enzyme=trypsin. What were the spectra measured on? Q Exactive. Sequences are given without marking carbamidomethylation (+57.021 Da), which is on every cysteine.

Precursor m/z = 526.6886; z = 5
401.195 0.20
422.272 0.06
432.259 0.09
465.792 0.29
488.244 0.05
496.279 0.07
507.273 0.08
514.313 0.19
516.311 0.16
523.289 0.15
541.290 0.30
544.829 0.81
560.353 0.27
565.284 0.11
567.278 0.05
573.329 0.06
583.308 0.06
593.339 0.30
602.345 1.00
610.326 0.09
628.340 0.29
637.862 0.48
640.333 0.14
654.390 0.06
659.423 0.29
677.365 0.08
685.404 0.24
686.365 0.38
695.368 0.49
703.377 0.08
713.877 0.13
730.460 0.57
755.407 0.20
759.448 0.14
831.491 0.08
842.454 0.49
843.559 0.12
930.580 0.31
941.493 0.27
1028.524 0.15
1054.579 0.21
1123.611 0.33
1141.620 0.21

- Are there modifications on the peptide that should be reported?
  No modification to report.

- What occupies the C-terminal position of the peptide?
  R, that is, arginine.

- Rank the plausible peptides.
  TGEILSPKDISVDADGTSLAVKEKR - 99%

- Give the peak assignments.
  422.272,y7(2+)
432.259,y3
465.792,y8(2+)
496.279,b5-18
516.311,y9(2+)
523.289,precursor-17(5+)
544.829,y10(2+)
560.353,y4
583.308,b6-18
593.339,y11-18(2+)
602.345,y11(2+)
637.862,y12(2+)
659.423,y5
686.365,y13-18(2+)
695.368,y13(2+)
713.877,b14(2+)
730.460,y6
930.580,y8
941.493,b9
1054.579,b10
1123.611,b11-18
1141.620,b11

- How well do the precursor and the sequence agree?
  Theoretical m/z = 526.6867, thus error = +3.6 ppm.

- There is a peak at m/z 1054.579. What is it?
  For m/z 1054.579, the assignment is b10: the first 10 residues (TGEILSPKDI), charge 1+.

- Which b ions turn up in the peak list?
  b9, b10, b11 and b14.

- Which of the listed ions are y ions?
  y3, y4, y5, y6, y7, y8, y9, y10, y11, y12 and y13.